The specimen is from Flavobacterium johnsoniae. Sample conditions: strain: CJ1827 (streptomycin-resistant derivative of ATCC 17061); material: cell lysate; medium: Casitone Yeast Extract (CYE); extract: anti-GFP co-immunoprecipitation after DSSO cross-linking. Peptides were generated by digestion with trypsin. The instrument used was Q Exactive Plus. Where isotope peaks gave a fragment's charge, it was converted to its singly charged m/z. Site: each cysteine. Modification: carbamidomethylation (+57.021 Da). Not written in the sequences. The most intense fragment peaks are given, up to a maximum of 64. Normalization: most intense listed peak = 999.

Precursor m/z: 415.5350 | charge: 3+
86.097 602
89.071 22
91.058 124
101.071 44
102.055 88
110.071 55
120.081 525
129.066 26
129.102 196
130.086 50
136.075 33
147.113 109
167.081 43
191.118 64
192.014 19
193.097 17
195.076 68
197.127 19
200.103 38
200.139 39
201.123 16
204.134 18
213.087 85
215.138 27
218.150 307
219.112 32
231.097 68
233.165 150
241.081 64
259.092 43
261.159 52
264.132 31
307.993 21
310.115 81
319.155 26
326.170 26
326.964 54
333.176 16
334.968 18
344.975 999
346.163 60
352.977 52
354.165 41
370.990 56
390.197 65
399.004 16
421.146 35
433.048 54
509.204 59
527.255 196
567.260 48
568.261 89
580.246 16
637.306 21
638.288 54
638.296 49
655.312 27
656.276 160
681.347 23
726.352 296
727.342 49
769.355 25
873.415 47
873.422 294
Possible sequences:
1. EEIFAQHGDAK (firm, 99%)
Mods: none
Molecular formula: C54H81N15O19
Calculated monoisotopic mass: 1243.5833 Da
Precursor error: -0.1 ppm
Organism: Flavobacterium johnsoniae
Observed mass: 1243.583 Da
Stretches of unproven order: none
Ions assigned:
86.097 602 immonium L/I
89.071 22 ?
91.058 124 ?
101.071 44 immonium Q
102.055 88 a1+
110.071 55 immonium H
120.081 525 immonium F
129.066 26 ?
129.102 196 y1-H2O+
130.086 50 y1-NH3+
136.075 33 ?
147.113 109 y1+
167.081 43 ?
191.118 64 FA-CO internal
192.014 19 ?
193.097 17 ?
195.076 68 ?
197.127 19 ?
200.103 38 AQ internal
200.139 39 y2-H2O+
201.123 16 y2-NH3+
204.134 18 ?
213.087 85 ?
215.138 27 ?
218.150 307 y2+
219.112 32 FA internal
231.097 68 a2+
233.165 150 IF-CO internal
241.081 64 b2-H2O+
259.092 43 b2+
261.159 52 IF internal
264.132 31 y5++
307.993 21 ?
310.115 81 HGD internal
319.155 26 y6-H2O++
326.170 26 ?
326.964 54 ?
333.176 16 y3+
334.968 18 ?
344.975 999 ?
346.163 60 ?
352.977 52 ?
354.165 41 b3-H2O+
370.990 56 ?
390.197 65 y4+
399.004 16 ?
421.146 35 ?
433.048 54 ?
509.204 59 ?
527.255 196 y5+
567.260 48 ?
568.261 89 ?
580.246 16 ?
637.306 21 y6-H2O+
638.288 54 y6-NH3+
638.296 49 ?
655.312 27 y6+
656.276 160 ?
681.347 23 ?
726.352 296 y7+
727.342 49 ?
769.355 25 ?
873.415 47 ?
873.422 294 y8+